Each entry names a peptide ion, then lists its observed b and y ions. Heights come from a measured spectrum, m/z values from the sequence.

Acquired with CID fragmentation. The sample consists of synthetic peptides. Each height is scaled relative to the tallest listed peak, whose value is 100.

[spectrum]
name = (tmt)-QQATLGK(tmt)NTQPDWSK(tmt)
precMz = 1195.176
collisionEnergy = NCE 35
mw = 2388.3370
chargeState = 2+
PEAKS
{"mz": 358.229, "i": 4} b1
{"mz": 376.276, "i": 9} y1
{"mz": 463.308, "i": 13} y2
{"mz": 486.287, "i": 12} b2
{"mz": 557.324, "i": 9} b3
{"mz": 593.371, "i": 2} b7++
{"mz": 602.812, "i": 2} y8++
{"mz": 649.387, "i": 100} y3
{"mz": 650.393, "i": 24} b8++
{"mz": 658.372, "i": 17} b4
{"mz": 700.917, "i": 5} b9++
{"mz": 764.414, "i": 15} y4
{"mz": 764.946, "i": 4} b10++
{"mz": 771.456, "i": 15} b5
{"mz": 809.951, "i": 8} y10++
{"mz": 828.478, "i": 7} b6
{"mz": 861.467, "i": 88} y5
{"mz": 866.493, "i": 5} y11++
{"mz": 870.986, "i": 62} b12++
{"mz": 917.017, "i": 6} y12++
{"mz": 952.536, "i": 7} y13++
{"mz": 964.026, "i": 6} b13++
{"mz": 989.525, "i": 5} y6
{"mz": 1007.542, "i": 15} b14++
{"mz": 1016.565, "i": 11} y14++
{"mz": 1090.573, "i": 13} y7
{"mz": 1185.736, "i": 7} b7
{"mz": 1204.616, "i": 7} y8
{"mz": 1299.779, "i": 17} b8
{"mz": 1400.826, "i": 11} b9
{"mz": 1528.885, "i": 63} b10
{"mz": 1561.874, "i": 6} y9
{"mz": 1618.895, "i": 25} y10
{"mz": 1625.938, "i": 1} b11
{"mz": 1731.979, "i": 8} y11
{"mz": 1740.964, "i": 74} b12
{"mz": 1833.027, "i": 7} y12
{"mz": 1904.064, "i": 6} y13
{"mz": 1927.044, "i": 6} b13

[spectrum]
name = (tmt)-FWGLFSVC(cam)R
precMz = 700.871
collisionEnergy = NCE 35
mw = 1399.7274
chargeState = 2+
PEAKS
{"mz": 335.150, "i": 4} y2
{"mz": 377.239, "i": 57} b1
{"mz": 434.218, "i": 5} y3
{"mz": 512.755, "i": 2} y8++
{"mz": 521.250, "i": 13} y4
{"mz": 563.318, "i": 33} b2
{"mz": 620.339, "i": 35} b3
{"mz": 668.318, "i": 29} y5
{"mz": 733.423, "i": 57} b4
{"mz": 781.403, "i": 12} y6
{"mz": 838.424, "i": 66} y7
{"mz": 880.492, "i": 34} b5
{"mz": 967.524, "i": 36} b6
{"mz": 1024.503, "i": 100} y8
{"mz": 1066.592, "i": 17} b7
{"mz": 1226.623, "i": 20} b8

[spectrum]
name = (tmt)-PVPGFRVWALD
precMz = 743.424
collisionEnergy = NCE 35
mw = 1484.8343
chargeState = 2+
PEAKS
{"mz": 247.129, "i": 1} y2
{"mz": 327.223, "i": 1} b1
{"mz": 426.291, "i": 26} b2
{"mz": 442.271, "i": 18} b6++
{"mz": 491.805, "i": 3} b7++
{"mz": 504.245, "i": 1} y4
{"mz": 523.344, "i": 2} b3
{"mz": 530.782, "i": 1} y9++
{"mz": 580.366, "i": 4} b4
{"mz": 584.845, "i": 8} b8++
{"mz": 603.314, "i": 3} y5
{"mz": 620.364, "i": 32} b9++
{"mz": 676.906, "i": 100} b10++
{"mz": 727.434, "i": 8} b5
{"mz": 759.415, "i": 2} y6
{"mz": 883.535, "i": 2} b6
{"mz": 906.483, "i": 2} y7
{"mz": 963.505, "i": 3} y8
{"mz": 982.604, "i": 2} b7
{"mz": 1060.557, "i": 43} y9
{"mz": 1159.626, "i": 5} y10
{"mz": 1168.683, "i": 2} b8
{"mz": 1239.720, "i": 4} b9

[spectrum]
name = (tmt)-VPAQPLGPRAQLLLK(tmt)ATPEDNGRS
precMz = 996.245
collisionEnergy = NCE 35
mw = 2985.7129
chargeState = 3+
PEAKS
{"mz": 329.239, "i": 9} b1
{"mz": 433.215, "i": 15} y4
{"mz": 548.242, "i": 3} y5
{"mz": 573.353, "i": 1} b9++
{"mz": 625.387, "i": 3} b4
{"mz": 672.901, "i": 1} b11++
{"mz": 729.443, "i": 2} b12++
{"mz": 774.338, "i": 5} y7
{"mz": 785.985, "i": 3} b13++
{"mz": 821.970, "i": 1} y13++
{"mz": 835.524, "i": 4} b6
{"mz": 842.527, "i": 3} b14++
{"mz": 875.385, "i": 3} y8
{"mz": 885.999, "i": 2} y14++
{"mz": 892.545, "i": 3} b7
{"mz": 921.518, "i": 3} y15++
{"mz": 946.422, "i": 7} y9
{"mz": 1021.156, "i": 5} b15++
{"mz": 1048.095, "i": 2} y17++
{"mz": 1056.675, "i": 6} b16++
{"mz": 1076.605, "i": 3} y18++
{"mz": 1107.198, "i": 7} b17++
{"mz": 1181.674, "i": 10} y20++
{"mz": 1220.246, "i": 4} b19++
{"mz": 1277.760, "i": 48} b20++
{"mz": 1281.222, "i": 1} y22++
{"mz": 1303.680, "i": 2} y10
{"mz": 1329.748, "i": 100} y23++
{"mz": 1334.781, "i": 1} b21++
{"mz": 1363.292, "i": 2} b22++
{"mz": 1416.764, "i": 10} y11
{"mz": 1457.879, "i": 1} b12

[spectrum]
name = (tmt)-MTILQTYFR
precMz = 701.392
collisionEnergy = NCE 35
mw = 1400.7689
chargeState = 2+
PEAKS
{"mz": 322.187, "i": 7} y2
{"mz": 361.211, "i": 34} b1
{"mz": 462.258, "i": 41} b2
{"mz": 470.766, "i": 1} y7++
{"mz": 485.251, "i": 11} y3
{"mz": 521.290, "i": 1} y8++
{"mz": 575.342, "i": 63} b3
{"mz": 586.298, "i": 18} y4
{"mz": 688.427, "i": 54} b4
{"mz": 714.357, "i": 19} y5
{"mz": 816.485, "i": 53} b5
{"mz": 827.441, "i": 61} y6
{"mz": 917.533, "i": 47} b6
{"mz": 940.525, "i": 40} y7
{"mz": 1041.573, "i": 100} y8
{"mz": 1080.596, "i": 27} b7
{"mz": 1227.665, "i": 22} b8

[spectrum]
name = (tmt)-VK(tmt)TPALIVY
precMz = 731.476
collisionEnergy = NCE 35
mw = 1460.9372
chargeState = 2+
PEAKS
{"mz": 329.239, "i": 1} b1
{"mz": 394.234, "i": 1} y3
{"mz": 478.321, "i": 7} b5++
{"mz": 534.863, "i": 36} b6++
{"mz": 567.360, "i": 6} y8++
{"mz": 591.405, "i": 76} b7++
{"mz": 640.939, "i": 100} b8++
{"mz": 686.497, "i": 2} b2
{"mz": 787.544, "i": 2} b3
{"mz": 955.634, "i": 2} b5
{"mz": 1068.718, "i": 3} b6
{"mz": 1133.713, "i": 1} y8
{"mz": 1181.802, "i": 3} b7

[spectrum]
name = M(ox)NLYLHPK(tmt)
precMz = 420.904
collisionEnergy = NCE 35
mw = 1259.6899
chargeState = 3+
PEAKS
{"mz": 237.168, "i": 27} y2++
{"mz": 262.086, "i": 16} b2
{"mz": 305.697, "i": 20} y3++
{"mz": 362.239, "i": 40} y4++
{"mz": 375.170, "i": 16} b3
{"mz": 376.276, "i": 16} y1
{"mz": 394.692, "i": 27} b6++
{"mz": 443.771, "i": 100} y5++
{"mz": 473.328, "i": 42} y2
{"mz": 500.313, "i": 91} y6++
{"mz": 538.233, "i": 4} b4
{"mz": 557.335, "i": 35} y7++
{"mz": 651.317, "i": 4} b5
{"mz": 788.376, "i": 4} b6